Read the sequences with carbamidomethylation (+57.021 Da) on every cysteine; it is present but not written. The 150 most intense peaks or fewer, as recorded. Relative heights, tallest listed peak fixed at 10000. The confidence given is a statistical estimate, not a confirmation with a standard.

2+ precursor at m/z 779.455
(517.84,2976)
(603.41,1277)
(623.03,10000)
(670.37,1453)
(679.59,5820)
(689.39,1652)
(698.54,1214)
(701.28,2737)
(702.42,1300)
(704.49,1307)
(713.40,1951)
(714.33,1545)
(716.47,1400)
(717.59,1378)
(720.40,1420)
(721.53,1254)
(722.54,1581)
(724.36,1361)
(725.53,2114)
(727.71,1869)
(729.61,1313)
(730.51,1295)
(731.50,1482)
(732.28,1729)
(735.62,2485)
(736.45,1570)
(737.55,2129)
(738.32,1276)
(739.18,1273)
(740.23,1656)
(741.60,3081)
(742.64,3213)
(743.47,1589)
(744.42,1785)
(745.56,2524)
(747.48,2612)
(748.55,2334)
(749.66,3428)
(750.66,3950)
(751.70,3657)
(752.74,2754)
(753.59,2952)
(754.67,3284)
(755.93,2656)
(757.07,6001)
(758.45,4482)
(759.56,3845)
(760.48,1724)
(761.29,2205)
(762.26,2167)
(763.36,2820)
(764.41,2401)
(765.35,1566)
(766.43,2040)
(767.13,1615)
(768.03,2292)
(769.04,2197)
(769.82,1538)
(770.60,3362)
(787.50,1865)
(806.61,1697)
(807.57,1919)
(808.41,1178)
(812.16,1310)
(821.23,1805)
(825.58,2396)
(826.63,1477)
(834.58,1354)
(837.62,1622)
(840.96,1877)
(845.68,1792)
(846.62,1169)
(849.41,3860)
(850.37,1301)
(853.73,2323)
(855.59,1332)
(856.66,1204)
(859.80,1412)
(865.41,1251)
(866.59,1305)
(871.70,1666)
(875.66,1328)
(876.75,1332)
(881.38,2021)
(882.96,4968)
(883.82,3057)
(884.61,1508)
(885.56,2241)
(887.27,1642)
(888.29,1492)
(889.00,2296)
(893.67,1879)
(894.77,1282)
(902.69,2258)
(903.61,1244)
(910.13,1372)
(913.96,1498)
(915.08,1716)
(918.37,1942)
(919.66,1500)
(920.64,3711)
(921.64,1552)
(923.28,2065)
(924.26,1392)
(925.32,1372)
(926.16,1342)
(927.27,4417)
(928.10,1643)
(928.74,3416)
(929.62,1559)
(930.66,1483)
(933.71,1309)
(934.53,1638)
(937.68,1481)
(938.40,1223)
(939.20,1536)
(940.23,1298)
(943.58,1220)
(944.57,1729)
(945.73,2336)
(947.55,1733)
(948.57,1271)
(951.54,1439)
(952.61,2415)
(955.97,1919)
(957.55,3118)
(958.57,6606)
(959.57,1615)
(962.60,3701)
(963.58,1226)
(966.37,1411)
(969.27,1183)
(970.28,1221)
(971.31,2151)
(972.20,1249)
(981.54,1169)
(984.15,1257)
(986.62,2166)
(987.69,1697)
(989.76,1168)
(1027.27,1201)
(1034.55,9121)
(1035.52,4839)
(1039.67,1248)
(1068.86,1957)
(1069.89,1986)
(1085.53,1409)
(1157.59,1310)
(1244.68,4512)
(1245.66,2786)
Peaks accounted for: -
Leading candidate: no peptide assigned
Neutral mass: 1556.895 Da

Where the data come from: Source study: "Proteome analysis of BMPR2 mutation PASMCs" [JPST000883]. organism=Mus musculus. The sample: material: pulmonary artery smooth muscle cells; treatment: hypoxia. The protease used was trypsin. Mass spectrometer used: Orbitrap Fusion ETD. Fragment tolerance: 0.5 m/z.